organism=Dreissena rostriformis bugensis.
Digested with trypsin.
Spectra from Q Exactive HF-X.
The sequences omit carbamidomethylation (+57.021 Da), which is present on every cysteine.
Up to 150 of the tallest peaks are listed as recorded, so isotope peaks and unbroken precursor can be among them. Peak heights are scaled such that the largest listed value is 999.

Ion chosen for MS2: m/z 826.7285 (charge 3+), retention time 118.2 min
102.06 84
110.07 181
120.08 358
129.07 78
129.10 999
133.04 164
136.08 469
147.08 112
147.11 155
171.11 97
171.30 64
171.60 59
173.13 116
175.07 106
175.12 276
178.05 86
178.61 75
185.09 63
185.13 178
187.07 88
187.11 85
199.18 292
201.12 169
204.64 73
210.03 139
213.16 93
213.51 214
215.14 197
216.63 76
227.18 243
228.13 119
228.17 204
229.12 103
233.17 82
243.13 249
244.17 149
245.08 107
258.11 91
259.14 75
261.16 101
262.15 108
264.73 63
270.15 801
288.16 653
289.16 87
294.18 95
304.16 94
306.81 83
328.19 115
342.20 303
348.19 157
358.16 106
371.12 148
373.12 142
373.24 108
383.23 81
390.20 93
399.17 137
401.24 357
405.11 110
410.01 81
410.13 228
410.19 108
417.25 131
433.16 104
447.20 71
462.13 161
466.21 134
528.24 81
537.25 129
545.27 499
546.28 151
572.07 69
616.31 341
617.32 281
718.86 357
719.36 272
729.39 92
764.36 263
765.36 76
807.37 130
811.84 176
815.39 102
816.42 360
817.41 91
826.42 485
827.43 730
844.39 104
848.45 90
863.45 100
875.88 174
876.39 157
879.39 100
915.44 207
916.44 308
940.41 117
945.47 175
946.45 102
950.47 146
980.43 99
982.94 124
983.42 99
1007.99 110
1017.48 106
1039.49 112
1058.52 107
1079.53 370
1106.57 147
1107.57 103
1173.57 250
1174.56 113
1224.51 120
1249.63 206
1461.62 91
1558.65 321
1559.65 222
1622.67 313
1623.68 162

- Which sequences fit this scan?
  SSLLIDVKPWDDETDM[Oxidation]AELER (very high)

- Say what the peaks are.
  immonium E 102.06; a2 147.08; b2 175.07; y1 175.12; b3-18 270.15; b3 288.16; b3 M+1 289.16; y2 304.16; int IDV 328.19; int LID 342.20; a4 373.24; b4-18 383.23; int PWD 399.17; b4 401.24; y3 417.25; y4 546.28; y5 617.32; y6 764.36; y6 M+1 765.36; y13(2+) 811.84; y7-64 815.39; y14(2+) 875.88; y14(2+) M+1 876.39; y7 879.39; y8-64 916.44; y8 980.43; y16(2+) 982.94; y17(2+) 1039.49; y10 1224.51; y12-64 1461.62; y13 1622.67; y13 M+1 1623.68

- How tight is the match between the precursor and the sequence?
  Error in ppm: +0.2 (calculated m/z 826.7283).